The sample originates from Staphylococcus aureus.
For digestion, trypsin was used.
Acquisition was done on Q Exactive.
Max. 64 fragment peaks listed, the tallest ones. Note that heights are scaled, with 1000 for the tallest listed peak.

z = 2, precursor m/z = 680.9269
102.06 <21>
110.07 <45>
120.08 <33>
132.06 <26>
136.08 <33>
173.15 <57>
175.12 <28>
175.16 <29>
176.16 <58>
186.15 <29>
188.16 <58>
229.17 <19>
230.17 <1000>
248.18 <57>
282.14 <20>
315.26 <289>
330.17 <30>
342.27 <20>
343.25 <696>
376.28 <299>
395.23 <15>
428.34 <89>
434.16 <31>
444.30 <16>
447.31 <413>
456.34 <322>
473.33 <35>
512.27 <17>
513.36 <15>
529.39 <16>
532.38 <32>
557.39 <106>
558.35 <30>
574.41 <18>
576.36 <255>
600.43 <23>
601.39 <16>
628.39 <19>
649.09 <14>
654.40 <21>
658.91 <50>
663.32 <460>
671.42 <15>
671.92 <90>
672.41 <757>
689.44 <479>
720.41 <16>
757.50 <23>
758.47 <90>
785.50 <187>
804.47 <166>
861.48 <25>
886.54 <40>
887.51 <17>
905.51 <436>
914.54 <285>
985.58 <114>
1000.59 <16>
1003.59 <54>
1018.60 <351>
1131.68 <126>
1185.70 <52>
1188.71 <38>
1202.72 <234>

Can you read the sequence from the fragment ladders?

Precursor: m/z 680.9269; charge: 2+; neutral mass: 1359.839 Da.

y series, C-terminal end first, starting from the mass of water plus a proton (19.018):
y1 376.28: +357.26 = K(+229.16)
y2 447.31: +71.03 = A
y3 576.36: +129.05 = E
y4 689.44: +113.08 = L/I
y5 804.47: +115.03 = D
y6 905.51: +101.04 = T
y7 1018.60: +113.09 = L/I
Mass difference, last y ion to MH+: 342.25 = L/I with the terminal +229.16

b fragments, read from the N-terminus, starting with one proton (1.007):
b1 343.25: +342.24 = L/I with the terminal +229.16
b2 456.34: +113.09 = L/I
b3 557.39: +101.05 = T
b4 672.41: +115.02 = D
b5 785.50: +113.09 = L/I
b6 914.54: +129.04 = E
b7 985.58: +71.04 = A
Going from the last b ion to the whole peptide (MH+ minus water): 357.26 = K(+229.16)

Peptide match [+229.1629]-LITDIEAK[+229.1629]; calc. mass 1359.838 Da. The steps do not tell L from I, so the letters chosen there are not shown by the ladders.

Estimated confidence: 99%
Identified fragments:
ion	m/z
immonium E	102.06
tag ion	230.17
a1	315.26
int. ITD	330.17
b1	343.25
y1	376.28
a2	428.34
y2	447.31
b2	456.34
a3	529.39
b3	557.39
y3-H2O	558.35
y3	576.36
b4-H2O	654.40
precursor-H2O²⁺	671.92
b4	672.41
y4	689.44
a5	757.50
b5	785.50
y5	804.47
a6	886.54
y6-H2O	887.51
y6	905.51
b6	914.54
b7	985.58
y7-H2O	1000.59
y7	1018.60